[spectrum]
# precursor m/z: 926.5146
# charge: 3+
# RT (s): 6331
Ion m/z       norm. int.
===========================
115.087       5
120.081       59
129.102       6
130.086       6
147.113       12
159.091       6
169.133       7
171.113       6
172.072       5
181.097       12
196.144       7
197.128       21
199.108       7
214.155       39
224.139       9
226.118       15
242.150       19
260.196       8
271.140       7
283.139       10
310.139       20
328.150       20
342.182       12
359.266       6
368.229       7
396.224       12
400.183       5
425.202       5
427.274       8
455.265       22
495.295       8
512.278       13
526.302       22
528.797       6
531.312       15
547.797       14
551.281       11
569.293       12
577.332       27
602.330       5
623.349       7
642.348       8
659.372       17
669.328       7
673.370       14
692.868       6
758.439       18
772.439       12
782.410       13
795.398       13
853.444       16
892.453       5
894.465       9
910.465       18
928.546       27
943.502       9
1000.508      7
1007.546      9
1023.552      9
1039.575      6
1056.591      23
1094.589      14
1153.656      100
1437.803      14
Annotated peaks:
147.11	y(1)+
260.20	y(2)+
359.27	y(3)+
531.31	y(5)+
659.37	y(6)+
758.44	y(7)+
928.55	y(9)+
1153.66	y(11)+
577.33	y(11)++
1437.80	y(14)+
242.15	b(2)+
569.29	b(5)+
910.47	b(8)+
1023.55	b(9)+
1094.59	b(10)+
129.10	y(1)-H2O+
130.09	y(1)-NH3+
642.35	y(6)-NH3+
1039.58	y(10)-NH3+
224.14	b(2)-H2O+
551.28	b(5)-H2O+
892.45	b(8)-H2O+
214.16	a(2)+
171.11	int(GL)
172.07	int(GN)
181.10	int(PT-H2O)
199.11	int(PT)
226.12	int(PQ)
271.14	int(VGN)
283.14	int(PQG)
310.14	int(PTE-H2O)
328.15	int(PTE)
342.18	int(PPF)
396.22	int(LPQG)
400.18	int(VQGD)
425.20	int(PTEP)
455.27	int(PPFI)
495.30	int(PQGLV)
526.30	int(PPFIA)
623.35	int(PQGLVQ)
669.33	int(PTEPPF)
673.37	int(PPFIAF)
120.08	immonium F
Putative peptide: QLPTEPPFIAFVGNLPQGLVQGDVIK [99%]
Theoretical neutral mass: 2776.5164 Da; Precursor error: +2.0 ppm; Cleavages seen: 14 of 25; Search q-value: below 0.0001; Neutral mass: 2776.522 Da; Stretches of unproven order: Q1-L2, P3-E5, P6-F8, F11-V12, G13-L15, P16-Q17, G18-L19, G22-D23

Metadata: The specimen is from Drosophila melanogaster. Proteolysis: trypsin. The instrument in this experiment was Q Exactive; ions were fragmented by HCD.